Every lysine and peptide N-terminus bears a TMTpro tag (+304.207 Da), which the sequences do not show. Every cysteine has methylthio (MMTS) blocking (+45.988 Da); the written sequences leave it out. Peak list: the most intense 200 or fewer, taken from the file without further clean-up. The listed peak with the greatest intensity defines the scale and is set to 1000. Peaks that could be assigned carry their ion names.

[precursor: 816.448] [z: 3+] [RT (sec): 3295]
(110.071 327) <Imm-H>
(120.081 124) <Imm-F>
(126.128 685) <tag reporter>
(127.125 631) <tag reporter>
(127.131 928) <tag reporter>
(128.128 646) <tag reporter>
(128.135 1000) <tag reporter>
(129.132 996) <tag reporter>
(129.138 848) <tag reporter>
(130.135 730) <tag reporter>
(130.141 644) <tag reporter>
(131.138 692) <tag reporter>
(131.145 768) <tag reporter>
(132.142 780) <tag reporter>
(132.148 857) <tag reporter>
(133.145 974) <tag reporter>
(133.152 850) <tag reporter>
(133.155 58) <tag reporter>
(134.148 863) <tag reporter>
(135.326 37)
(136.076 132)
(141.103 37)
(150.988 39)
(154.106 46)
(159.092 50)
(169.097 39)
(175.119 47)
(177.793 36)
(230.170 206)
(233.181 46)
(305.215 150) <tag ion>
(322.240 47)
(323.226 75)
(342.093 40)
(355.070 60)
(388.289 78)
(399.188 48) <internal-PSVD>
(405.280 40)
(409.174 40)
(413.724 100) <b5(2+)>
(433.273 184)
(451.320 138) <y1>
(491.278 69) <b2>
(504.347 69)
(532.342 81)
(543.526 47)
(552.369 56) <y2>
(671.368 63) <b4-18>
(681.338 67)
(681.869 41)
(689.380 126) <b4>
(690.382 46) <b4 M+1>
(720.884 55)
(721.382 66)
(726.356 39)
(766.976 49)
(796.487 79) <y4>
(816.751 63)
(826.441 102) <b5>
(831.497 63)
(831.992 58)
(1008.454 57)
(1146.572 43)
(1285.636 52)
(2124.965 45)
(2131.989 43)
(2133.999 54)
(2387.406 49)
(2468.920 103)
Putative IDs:
* DAPTHLPSVDLSNPFTK 90%
Bond coverage: 6 of 16
Source protein: Regulation of nuclear pre-mRNA domain-containing protein 2 (RPRD2, Q5VT52)
Position in protein: 1230-1246
Species: Homo sapiens
Precursor neutral mass: 2446.322 Da
Residues the ladder does not order: D1-A2, P3-T4, L6-N13, P14-F15

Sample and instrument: The sample under study is from Homo sapiens. Experimental condition: strain: LNCaP; material: nuclear lysate. Peptides were produced with trypsin as the protease. Spectra from Orbitrap Exploris 480, fragmentation method HCD.